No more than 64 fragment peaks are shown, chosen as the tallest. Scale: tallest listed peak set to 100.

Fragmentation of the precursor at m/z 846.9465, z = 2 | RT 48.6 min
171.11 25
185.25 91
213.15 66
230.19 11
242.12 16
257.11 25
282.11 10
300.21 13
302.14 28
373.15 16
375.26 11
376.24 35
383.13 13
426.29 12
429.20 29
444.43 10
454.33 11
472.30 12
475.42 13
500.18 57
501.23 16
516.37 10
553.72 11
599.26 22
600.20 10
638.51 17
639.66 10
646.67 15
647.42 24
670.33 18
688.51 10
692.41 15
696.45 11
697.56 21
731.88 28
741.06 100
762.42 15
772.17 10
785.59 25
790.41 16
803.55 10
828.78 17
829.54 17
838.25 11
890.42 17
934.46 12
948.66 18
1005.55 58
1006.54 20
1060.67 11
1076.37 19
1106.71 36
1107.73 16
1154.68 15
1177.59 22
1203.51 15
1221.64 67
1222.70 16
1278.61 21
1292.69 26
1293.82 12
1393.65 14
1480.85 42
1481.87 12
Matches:
1) LVSTADTGYFYVTKK (confidence 0.99)
PTMs: none
Monoisotopic mass: 1691.8770 Da
Precursor mass error: +0.8 ppm
Explained intensity: 58%
Bonds covered: 12 of 14
Source protein: Large ribosomal subunit protein bL33 (rpmG, A9W3L4)
Location: 11-25
Protein's organism: Methylorubrum extorquens
Observed mass: 1691.878 Da
Order taken from the database: T13-K15
What each peak is:
a2 185.25
b2 213.15
b3-H2O 282.11
b3 300.21
y3 376.24
b5-H2O 454.33
b5 472.30
y4 475.42
y5 638.51
b7-H2O 670.33
b7 or y12-H2O^2+ 688.51
y12^2+ 697.56
y13^2+ 741.06
y6 785.59
y14^2+ 790.41
precursor-H2O^2+ 838.25
b9-H2O 890.42
y7 948.66
y8 1005.55
y8 13C 1006.54
y9 1106.71
y9 13C 1107.73
y10 1221.64
y10 13C 1222.70
y11 1292.69
y11 13C 1293.82
y12 1393.65
y13 1480.85
y13 13C 1481.87

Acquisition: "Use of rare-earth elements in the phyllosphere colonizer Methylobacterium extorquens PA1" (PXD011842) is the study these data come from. Organism(s): Methylorubrum extorquens PA1. Experimental condition: strain: PA1; material: bacterial cells. Peptides were generated by digestion with trypsin. Instrument = Orbitrap Fusion; fragmentation = HCD. Fragment tolerance: 0.5 m/z.